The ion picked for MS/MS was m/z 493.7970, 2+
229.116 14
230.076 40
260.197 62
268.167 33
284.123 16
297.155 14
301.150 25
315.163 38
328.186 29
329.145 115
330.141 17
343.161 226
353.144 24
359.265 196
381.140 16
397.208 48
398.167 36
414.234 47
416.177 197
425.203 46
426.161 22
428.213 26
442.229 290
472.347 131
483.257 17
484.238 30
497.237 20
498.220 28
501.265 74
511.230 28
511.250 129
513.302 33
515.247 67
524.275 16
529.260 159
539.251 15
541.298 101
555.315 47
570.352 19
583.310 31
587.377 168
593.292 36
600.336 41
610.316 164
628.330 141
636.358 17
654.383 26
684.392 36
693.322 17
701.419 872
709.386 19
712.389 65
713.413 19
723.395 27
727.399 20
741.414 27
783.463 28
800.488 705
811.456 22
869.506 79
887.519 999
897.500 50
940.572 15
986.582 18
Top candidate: VSVNDIVIK
Reliability: firm, 99%
Could also be: none
Molecular formula: C44H79N11O14
Precursor mass error: -1.4 ppm
Matched intensity: 78%
Source protein: Acetyltransferase component of pyruvate dehydrogenase complex (CCNA_01803, A0A0H3C893)
Order not shown by the fragments: I8-K9
Assignments:
887.519: y(8)
701.419: y(6)
800.488: y(7)
442.229: int(VNDI)
343.161: int(NDI)
416.177: int(SVND)
359.265: y(3)
587.377: y(5)
610.316: b(6)-H2O
628.330: b(6)
472.347: y(4)
329.145: int(VND)
869.506: y(8)-H2O
515.247: b(5)
260.197: y(2)
600.336: a(6)
230.076: int(ND)
684.392: y(6)-NH3
268.167: b(3)-H2O
328.186: int(DIV)
783.463: y(7)-NH3
498.220: b(5)-NH3
301.150: int(SVN)
727.399: b(7)
497.237: b(5)-H2O
570.352: y(5)-NH3
709.386: b(7)-H2O
986.582: p
229.116: int(DI)

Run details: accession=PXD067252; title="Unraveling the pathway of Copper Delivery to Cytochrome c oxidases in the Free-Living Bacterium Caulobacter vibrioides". Species sampled: Caulobacter vibrioides NA1000. Digestion of the proteins employed trypsin. Acquisition was done on timsTOF Pro.